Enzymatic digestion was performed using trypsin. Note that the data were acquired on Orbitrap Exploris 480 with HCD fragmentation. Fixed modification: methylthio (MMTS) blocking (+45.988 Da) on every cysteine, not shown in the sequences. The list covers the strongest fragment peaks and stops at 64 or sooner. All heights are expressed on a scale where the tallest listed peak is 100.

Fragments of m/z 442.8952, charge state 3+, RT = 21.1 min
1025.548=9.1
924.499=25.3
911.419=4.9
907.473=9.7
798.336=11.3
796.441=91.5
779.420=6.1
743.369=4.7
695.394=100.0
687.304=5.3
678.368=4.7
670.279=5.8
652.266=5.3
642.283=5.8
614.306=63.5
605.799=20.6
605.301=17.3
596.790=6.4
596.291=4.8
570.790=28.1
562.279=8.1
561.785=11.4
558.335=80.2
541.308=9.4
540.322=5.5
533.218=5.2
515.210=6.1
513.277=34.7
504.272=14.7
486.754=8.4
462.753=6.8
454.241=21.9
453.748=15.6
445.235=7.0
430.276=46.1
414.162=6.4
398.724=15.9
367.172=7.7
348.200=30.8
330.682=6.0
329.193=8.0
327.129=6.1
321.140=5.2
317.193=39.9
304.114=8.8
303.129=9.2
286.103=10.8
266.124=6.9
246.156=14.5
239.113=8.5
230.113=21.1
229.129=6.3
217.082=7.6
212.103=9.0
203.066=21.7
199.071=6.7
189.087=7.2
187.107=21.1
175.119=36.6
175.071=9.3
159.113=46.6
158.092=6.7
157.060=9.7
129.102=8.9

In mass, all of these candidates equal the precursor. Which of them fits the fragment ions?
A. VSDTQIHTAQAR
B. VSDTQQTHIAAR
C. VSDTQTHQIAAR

Option C, VSDTQTHQIAAR. Match counts for b and y ions: 11 for A, 13 for B and 16 for C.

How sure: 99%
Peak annotations:
158.092 y1-NH3
159.113 a2
175.071 internal-SD-CO
175.119 y1
187.107 b2
189.087 internal-DT-CO
199.071 internal-DT-H2O
203.066 internal-SD
212.103 internal-TQ-H2O
217.082 internal-DT
229.129 y2-NH3
230.113 internal-TQ
239.113 internal-TH
246.156 y2
266.124 internal-HQ
286.103 internal-SDT-H2O
304.114 internal-SDT
317.193 y3
348.200 y6^2+
367.172 internal-QTH
398.724 y7^2+
430.276 y4
453.748 y8-H2O^2+
454.241 y8-NH3^2+
462.753 y8^2+
504.272 y9-H2O^2+
513.277 y9^2+
541.308 y5-NH3
558.335 y5
561.785 y10-H2O^2+
562.279 y10-NH3^2+
570.790 y10^2+
605.301 y11-H2O^2+
605.799 y11-NH3^2+
614.306 y11^2+
678.368 y6-NH3
695.394 y6
779.420 y7-NH3
796.441 y7
907.473 y8-NH3
924.499 y8
1025.548 y9